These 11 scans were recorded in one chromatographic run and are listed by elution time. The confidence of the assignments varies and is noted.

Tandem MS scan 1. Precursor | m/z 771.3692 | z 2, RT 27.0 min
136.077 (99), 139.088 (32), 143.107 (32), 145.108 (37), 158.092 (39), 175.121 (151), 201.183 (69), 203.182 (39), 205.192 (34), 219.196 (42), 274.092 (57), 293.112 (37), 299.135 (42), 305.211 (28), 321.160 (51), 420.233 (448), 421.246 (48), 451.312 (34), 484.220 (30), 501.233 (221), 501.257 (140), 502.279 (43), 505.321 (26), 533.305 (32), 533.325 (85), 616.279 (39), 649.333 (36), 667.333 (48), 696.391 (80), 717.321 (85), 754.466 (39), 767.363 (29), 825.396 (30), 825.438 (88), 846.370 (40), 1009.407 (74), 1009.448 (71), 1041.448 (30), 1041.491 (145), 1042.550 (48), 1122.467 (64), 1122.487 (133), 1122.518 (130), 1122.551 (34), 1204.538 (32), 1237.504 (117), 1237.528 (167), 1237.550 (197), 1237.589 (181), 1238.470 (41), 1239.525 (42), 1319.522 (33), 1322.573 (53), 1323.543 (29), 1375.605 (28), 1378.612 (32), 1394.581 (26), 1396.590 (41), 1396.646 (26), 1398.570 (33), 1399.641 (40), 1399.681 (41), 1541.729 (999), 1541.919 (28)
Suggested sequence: [iTRAQ8plex]-DIYETDYYR
Estimated probability: 0.99
Assignments:
  136.077 Imm-Y
  158.092 y1-NH3
  175.121 y1
  321.160 y2-NH3
  420.233 b1
  484.220 y3-NH3
  501.257 y3
  505.321 a2
  533.325 b2
  616.279 y4
  696.391 b3
  717.321 y5
  825.438 b4
  846.370 y6
  1009.448 y7
  1041.491 b6
  1122.518 y8

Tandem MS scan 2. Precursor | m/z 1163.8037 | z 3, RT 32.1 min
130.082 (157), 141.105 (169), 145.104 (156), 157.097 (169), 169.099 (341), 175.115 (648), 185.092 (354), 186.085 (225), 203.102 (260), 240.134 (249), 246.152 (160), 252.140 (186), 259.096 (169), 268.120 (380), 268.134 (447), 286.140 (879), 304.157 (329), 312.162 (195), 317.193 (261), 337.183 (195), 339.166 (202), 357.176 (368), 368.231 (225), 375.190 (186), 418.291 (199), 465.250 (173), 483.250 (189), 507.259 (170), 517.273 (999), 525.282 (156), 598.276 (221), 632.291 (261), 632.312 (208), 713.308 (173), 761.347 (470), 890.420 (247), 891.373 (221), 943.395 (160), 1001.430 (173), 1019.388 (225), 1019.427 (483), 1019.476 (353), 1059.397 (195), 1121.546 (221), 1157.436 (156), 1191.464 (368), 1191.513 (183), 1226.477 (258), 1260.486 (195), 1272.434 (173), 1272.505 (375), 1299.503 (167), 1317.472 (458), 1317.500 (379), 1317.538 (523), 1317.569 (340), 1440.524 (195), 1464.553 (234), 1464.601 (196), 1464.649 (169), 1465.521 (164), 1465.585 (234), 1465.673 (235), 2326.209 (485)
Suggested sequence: [iTRAQ8plex]-C[Carbamidomethyl]MDM[Oxidation]DGDGVLSMYELEYFYEEQC[Carbamidomethyl]ER
Estimated probability: 0.30
Alternatives: [iTRAQ8plex]-C[Carbamidomethyl]M[Oxidation]DMDGDGVLSMYELEYFYEEQC[Carbamidomethyl]ER, probability 0.20; [iTRAQ8plex]-C[Carbamidomethyl]MDMDGDGVLSM[Oxidation]YELEYFYEEQC[Carbamidomethyl]ER, probability 0.10; none of these, probability 0.40
Assignments (best match):
  175.115 y1
  304.157 y2
  465.250 b1

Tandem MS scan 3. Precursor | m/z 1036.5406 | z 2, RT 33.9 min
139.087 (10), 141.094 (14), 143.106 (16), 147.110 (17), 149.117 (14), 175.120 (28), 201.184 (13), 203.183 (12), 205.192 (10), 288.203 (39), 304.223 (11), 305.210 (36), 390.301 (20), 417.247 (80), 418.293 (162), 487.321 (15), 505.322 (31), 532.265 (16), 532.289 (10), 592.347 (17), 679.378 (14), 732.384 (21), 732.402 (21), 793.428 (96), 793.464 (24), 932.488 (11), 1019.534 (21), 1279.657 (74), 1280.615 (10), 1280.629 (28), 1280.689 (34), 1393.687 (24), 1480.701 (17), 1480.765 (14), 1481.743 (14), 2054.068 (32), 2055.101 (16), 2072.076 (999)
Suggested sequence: [iTRAQ8plex]-ISSSNPYSTVTVDELR
Estimated probability: 0.99
Assignments:
  175.120 y1
  288.203 y2
  305.210 cleaved tag
  390.301 a1
  417.247 y3
  418.293 b1
  487.321 b2-H2O
  505.322 b2
  532.265 y4
  592.347 b3
  679.378 b4
  732.384 y6
  793.428 b5
  932.488 y8
  1019.534 y9
  1279.657 y11
  1393.687 y12
  1480.701 y13
  2072.076 p

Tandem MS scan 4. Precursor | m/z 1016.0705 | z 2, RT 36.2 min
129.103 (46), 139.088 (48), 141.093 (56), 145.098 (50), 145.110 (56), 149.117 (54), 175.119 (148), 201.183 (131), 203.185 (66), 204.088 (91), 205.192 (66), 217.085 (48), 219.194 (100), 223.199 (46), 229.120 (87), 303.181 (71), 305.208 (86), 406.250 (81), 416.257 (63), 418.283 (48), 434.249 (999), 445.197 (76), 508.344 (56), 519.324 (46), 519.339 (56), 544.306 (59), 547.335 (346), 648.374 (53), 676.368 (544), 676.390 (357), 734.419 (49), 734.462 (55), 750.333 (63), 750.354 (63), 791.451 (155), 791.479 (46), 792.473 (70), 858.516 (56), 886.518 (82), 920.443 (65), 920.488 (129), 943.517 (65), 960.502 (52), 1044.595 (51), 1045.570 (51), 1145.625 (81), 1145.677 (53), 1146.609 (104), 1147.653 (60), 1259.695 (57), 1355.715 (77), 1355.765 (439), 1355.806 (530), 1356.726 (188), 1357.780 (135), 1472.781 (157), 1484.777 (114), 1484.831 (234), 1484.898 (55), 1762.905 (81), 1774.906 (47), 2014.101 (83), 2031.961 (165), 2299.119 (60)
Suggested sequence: [iTRAQ8plex]-EIEPITTSQALQIAGR
Estimated probability: 0.99
Assignments:
  175.119 y1
  303.181 y3
  416.257 y4
  434.249 b1
  519.339 a2
  547.335 b2
  676.390 b3
  886.518 b5
  943.517 y9
  1044.595 y10
  1145.625 y11
  1355.765 y13
  1356.726 b10-H2O
  1484.831 y14

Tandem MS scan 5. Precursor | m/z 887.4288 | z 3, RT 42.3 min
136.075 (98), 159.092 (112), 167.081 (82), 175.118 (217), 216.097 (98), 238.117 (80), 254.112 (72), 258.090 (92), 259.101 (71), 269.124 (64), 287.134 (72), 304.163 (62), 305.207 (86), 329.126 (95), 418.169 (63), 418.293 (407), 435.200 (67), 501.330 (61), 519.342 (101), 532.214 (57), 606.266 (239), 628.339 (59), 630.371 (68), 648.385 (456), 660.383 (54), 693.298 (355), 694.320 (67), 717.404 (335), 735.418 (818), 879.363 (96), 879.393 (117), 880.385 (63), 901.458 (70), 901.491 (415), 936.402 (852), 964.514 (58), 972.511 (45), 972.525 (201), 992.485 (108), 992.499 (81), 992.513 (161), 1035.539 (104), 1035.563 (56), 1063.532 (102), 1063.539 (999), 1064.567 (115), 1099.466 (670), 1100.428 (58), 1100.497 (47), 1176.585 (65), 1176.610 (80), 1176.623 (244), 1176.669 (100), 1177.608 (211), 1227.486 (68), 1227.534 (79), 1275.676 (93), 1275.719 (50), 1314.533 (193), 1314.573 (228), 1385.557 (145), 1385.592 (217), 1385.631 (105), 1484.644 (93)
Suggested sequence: [iTRAQ8plex]-LTESPC[Carbamidomethyl]ALVASQYGWSGNMER
Estimated probability: 0.99
Assignments:
  136.075 Imm-Y
  159.092 Imm-W
  175.118 y1
  216.097 internal-SQ
  258.090 internal-PC[Carbamidomethyl]
  287.134 y2-NH3
  304.163 y2
  329.126 internal-PC[Carbamidomethyl]A
  418.169 y3-NH3
  418.293 b1
  435.200 y3
  501.330 b2-H2O
  519.342 b2
  532.214 y4-NH3
  606.266 y5
  630.371 b3-H2O
  648.385 b3
  693.298 y6
  717.404 b4-H2O
  735.418 b4
  879.363 y7
  936.402 y8
  992.499 b6
  1035.539 a7
  1063.539 b7
  1099.466 y9
  1176.623 b8
  1227.534 y10
  1275.676 b9
  1314.573 y11
  1385.592 y12
  1484.644 y13

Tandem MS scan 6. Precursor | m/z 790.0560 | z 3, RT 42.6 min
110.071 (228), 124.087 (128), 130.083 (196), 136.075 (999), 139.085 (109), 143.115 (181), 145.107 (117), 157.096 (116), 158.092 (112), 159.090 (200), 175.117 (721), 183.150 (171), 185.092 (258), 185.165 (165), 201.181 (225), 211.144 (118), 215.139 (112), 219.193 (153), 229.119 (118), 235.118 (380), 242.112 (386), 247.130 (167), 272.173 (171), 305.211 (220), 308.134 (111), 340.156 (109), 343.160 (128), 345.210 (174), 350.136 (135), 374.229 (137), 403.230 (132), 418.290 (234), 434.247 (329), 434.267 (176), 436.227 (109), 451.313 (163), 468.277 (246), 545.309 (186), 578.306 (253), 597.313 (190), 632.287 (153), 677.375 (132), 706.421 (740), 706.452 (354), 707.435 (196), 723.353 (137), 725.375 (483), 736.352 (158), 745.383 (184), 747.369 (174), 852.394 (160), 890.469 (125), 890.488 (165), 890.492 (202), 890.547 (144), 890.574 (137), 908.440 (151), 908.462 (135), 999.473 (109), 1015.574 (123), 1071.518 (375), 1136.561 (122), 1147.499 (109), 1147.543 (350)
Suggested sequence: [iTRAQ8plex]-EYQLNDSAAYYLNDLDR via the M+1 peak
Estimated probability: 0.90
Assignments:
  136.075 Imm-Y
  158.092 y1-NH3
  175.117 y1
  305.211 cleaved tag
  308.134 y5-NH3^2+
  343.160 internal-LND
  403.230 y3
  434.247 b1
  597.313 b2
  632.287 y5
  725.375 b3
  745.383 y6
  908.440 y7
  1071.518 y8
  1136.561 b7-H2O

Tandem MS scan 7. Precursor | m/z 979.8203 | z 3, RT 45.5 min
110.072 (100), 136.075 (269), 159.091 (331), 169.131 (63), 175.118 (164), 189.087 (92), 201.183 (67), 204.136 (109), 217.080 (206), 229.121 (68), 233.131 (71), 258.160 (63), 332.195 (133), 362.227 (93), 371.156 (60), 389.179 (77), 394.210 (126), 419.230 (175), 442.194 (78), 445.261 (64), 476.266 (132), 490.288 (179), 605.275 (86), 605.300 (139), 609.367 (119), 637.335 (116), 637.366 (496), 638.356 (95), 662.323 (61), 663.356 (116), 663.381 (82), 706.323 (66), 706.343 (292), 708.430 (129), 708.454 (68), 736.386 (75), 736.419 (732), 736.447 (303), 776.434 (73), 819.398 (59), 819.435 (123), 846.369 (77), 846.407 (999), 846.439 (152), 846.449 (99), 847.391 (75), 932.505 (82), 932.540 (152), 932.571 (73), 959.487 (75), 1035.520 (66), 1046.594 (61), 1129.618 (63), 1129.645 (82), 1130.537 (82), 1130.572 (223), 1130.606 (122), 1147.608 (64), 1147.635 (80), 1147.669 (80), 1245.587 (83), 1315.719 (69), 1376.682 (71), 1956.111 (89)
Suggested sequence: [iTRAQ8plex]-GQFVPVGGTWVEMDGNLPSGEAMVR
Estimated probability: 0.99
Assignments:
  159.091 Imm-W
  175.118 y1
  362.227 b1
  371.156 internal-PSGE
  442.194 internal-PSGEA
  476.266 y4
  490.288 b2
  605.300 y5
  609.367 a3
  637.366 b3
  662.323 y6
  708.430 a4
  736.419 b4
  846.407 y8
  932.540 b6
  959.487 y9
  1046.594 b8
  1129.618 b9-H2O
  1130.572 y11
  1130.606 b9-NH3
  1147.635 b9
  1245.587 y12
  1315.719 b10-H2O

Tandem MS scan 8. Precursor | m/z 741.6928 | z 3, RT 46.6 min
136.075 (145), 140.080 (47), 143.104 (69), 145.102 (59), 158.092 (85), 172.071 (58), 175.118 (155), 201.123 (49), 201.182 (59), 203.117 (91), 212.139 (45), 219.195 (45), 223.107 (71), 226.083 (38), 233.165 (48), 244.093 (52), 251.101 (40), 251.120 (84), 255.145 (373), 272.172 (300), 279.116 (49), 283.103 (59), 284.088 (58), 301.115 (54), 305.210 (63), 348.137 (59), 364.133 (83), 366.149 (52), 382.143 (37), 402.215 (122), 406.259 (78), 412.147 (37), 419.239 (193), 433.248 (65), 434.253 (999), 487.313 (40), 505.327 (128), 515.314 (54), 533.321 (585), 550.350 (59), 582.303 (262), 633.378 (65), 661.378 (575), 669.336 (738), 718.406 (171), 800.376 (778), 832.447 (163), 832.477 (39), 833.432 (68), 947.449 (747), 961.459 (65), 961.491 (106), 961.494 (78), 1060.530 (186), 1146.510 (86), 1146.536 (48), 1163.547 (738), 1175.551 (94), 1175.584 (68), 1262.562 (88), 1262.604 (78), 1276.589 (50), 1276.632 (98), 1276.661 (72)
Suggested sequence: [iTRAQ8plex]-EVQGNESDLFMSYFPR
Estimated probability: 0.99
Assignments:
  136.075 Imm-Y
  158.092 y1-NH3
  172.071 internal-GN
  175.118 y1
  223.107 internal-SY-CO
  226.083 internal-NE-H2O
  244.093 internal-NE
  251.101 internal-SY
  251.120 internal-FM-CO
  255.145 y2-NH3
  272.172 y2
  279.116 internal-FM
  283.103 internal-GNE-H2O
  301.115 internal-GNE
  305.210 cleaved tag
  348.137 internal-FMS-H2O
  364.133 internal-MSY-H2O
  366.149 internal-FMS
  382.143 internal-MSY
  402.215 y3-NH3
  406.259 a1
  419.239 y3
  434.253 b1
  505.327 a2
  515.314 b2-H2O
  533.321 b2
  582.303 y4
  661.378 b3
  669.336 y5
  718.406 b4
  800.376 y6
  832.447 b5
  947.449 y7
  961.491 b6
  1060.530 y8
  1146.510 b8-NH3
  1163.547 b8
  1175.551 y9
  1276.632 b9

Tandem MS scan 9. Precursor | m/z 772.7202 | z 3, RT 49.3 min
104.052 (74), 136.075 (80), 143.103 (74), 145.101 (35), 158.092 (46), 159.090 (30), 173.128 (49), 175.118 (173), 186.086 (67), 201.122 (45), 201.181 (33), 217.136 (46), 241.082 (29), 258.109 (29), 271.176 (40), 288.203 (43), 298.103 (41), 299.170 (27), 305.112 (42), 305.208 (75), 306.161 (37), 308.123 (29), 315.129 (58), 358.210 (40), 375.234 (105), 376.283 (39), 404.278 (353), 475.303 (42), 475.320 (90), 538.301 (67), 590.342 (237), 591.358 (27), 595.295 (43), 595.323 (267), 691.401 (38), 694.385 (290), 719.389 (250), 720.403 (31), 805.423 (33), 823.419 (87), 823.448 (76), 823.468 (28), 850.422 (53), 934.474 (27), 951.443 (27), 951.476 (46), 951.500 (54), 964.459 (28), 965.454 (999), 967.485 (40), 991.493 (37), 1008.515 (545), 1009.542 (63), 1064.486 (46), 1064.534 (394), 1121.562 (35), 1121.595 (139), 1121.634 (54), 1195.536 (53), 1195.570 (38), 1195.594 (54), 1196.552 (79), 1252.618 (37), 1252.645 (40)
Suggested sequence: [iTRAQ8plex]-VADEMDVMLGQEVGYSIR
Estimated probability: 0.99
Assignments:
  104.052 Imm-M
  136.075 Imm-Y
  158.092 y1-NH3
  173.128 internal-SI-CO
  175.118 y1
  186.086 internal-GQ
  201.122 internal-SI
  258.109 internal-QE
  271.176 y2-NH3
  288.203 y2
  299.170 internal-LGQ
  308.123 internal-GYS
  315.129 internal-GQE
  358.210 y3-NH3
  375.234 y3
  376.283 a1
  404.278 b1
  475.320 b2
  538.301 y4
  590.342 b3
  595.323 y5
  694.385 y6
  719.389 b4
  805.423 y7-H2O
  823.419 y7
  850.422 b5
  934.474 y8-NH3
  951.500 y8
  965.454 b6
  991.493 y9-NH3
  1008.515 y9
  1064.534 b7
  1121.595 y10
  1195.570 b8
  1252.645 y11

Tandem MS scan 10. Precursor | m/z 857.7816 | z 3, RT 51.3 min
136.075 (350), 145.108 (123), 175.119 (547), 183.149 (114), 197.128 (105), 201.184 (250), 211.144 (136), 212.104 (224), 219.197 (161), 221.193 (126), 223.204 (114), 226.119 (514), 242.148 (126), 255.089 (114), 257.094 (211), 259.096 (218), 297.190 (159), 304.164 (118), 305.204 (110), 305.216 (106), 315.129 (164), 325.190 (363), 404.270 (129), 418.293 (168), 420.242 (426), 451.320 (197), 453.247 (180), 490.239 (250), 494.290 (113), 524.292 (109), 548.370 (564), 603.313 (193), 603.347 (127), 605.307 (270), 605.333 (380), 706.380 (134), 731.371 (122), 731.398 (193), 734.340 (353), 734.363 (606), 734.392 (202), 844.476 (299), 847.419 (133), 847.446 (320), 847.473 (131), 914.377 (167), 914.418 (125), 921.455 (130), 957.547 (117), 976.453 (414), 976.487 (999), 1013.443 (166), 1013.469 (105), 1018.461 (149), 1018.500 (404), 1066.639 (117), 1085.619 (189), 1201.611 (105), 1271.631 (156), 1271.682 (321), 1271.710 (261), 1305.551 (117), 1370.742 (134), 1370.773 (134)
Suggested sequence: [iTRAQ8plex]-DGQELEPQVGEQLLQLWER
Estimated probability: 0.99
Assignments:
  175.119 y1
  304.164 y2
  315.129 internal-GQE
  325.190 internal-PQV
  420.242 b1
  490.239 y3
  603.313 y4
  731.371 y5
  734.363 b4
  844.476 y6
  847.446 b5
  957.547 y7
  976.487 b6
  1085.619 y8
  1201.611 b8
  1271.682 y10
  1370.742 y11

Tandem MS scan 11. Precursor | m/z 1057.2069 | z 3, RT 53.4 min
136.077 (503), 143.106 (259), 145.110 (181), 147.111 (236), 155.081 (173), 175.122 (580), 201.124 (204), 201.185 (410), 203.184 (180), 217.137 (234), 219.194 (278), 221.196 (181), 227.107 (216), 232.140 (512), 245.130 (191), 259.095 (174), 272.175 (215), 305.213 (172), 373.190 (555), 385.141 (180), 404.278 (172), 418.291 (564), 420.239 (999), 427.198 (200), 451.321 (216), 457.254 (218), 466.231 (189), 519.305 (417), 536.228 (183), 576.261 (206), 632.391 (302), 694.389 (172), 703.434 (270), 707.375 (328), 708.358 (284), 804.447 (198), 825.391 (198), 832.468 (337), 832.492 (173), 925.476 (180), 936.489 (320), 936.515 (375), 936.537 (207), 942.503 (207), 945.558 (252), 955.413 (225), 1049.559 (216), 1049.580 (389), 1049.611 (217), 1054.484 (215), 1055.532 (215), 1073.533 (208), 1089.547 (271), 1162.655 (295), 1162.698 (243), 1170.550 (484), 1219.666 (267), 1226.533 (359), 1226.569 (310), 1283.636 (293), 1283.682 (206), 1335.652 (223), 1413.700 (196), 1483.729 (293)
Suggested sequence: [iTRAQ8plex]-LFENQLIGPESIANIGDVMFTGTADGR
Estimated probability: 0.90
Assignments:
  175.122 y1
  232.140 y2
  418.291 b1
  576.261 y11-H2O^2+
  694.389 b3
  936.515 b5
  955.413 y9
  1049.580 b6
  1054.484 y10
  1162.698 b7
  1219.666 b8
  1226.533 y12

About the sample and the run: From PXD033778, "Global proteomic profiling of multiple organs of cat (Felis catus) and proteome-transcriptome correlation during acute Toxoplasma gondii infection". Taxonomy: Felis catus. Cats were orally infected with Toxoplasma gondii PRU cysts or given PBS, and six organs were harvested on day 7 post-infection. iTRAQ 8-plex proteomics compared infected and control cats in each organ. Recorded for this sample: time: 7 days post-infection. Proteins were proteolysed with trypsin. Spectra from TripleTOF 5600.